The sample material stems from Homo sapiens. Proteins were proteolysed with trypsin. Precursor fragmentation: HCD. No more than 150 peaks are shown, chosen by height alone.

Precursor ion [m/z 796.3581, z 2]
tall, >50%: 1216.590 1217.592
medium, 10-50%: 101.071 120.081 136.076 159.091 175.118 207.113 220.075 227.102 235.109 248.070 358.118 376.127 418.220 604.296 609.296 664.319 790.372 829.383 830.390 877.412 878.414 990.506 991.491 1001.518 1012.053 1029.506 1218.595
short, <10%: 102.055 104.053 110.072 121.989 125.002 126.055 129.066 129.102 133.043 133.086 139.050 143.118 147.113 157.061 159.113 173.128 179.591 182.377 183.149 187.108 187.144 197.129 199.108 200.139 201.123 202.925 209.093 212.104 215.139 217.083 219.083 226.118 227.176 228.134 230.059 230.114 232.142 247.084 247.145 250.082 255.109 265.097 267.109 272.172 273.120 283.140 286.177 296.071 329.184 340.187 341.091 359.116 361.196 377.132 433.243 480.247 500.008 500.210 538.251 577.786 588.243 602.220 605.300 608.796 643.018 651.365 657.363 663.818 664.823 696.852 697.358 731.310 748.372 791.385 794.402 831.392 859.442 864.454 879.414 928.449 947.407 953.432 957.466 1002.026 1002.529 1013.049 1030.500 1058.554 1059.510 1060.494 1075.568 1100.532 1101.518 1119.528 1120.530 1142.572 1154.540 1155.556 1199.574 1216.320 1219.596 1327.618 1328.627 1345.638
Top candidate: C[Carbamidomethyl]SQPEISWWGWR (99%)
Mods: carbamidomethylation on C1
Molecular formula: C73H98N20O19S
Monoisotopic mass: 1590.7038 Da
Measured neutral mass: 1590.702 Da
Peak assignments: 175.118 [y1] | 361.196 [y2] | 418.220 [y3] | 604.296 [y4] | 790.372 [y5] | 877.412 [y6] | 990.506 [y7] | 1119.528 [y8] | 1216.590 [y9] | 608.796 [y9^2] | 248.070 [b2] | 376.127 [b3] | 602.220 [b5] | 1101.518 [y8-18] | 1199.574 [y9-17] | 1327.618 [y10-17] | 663.818 [y10-18^2] | 664.319 [y10-17^2] | 230.059 [b2-18] | 358.118 [b3-18] | 133.043 [a1] | 220.075 [a2] | 173.128 [internal-IS-28] | 199.108 [internal-PE-28] | 201.123 [internal-IS] | 209.093 [internal-PE-18] | 226.118 [internal-QP] | 227.102 [internal-PE] | 340.187 [internal-PEI] | 101.071 [imm. Q] | 102.055 [imm. E] | 159.091 [imm. W] | 377.132 [b3 M+1] | 605.300 [y4 M+1] | 609.296 [y9^2 M+1] | 664.823 [y10-17^2 M+1] | 878.414 [y6 M+1] | 879.414 [y6 M+2] | 1120.530 [y8 M+1] | 1217.592 [y9 M+1] | 1218.595 [y9 M+2] | 1219.596 [y9 M+3] | 1328.627 [y10-17 M+1]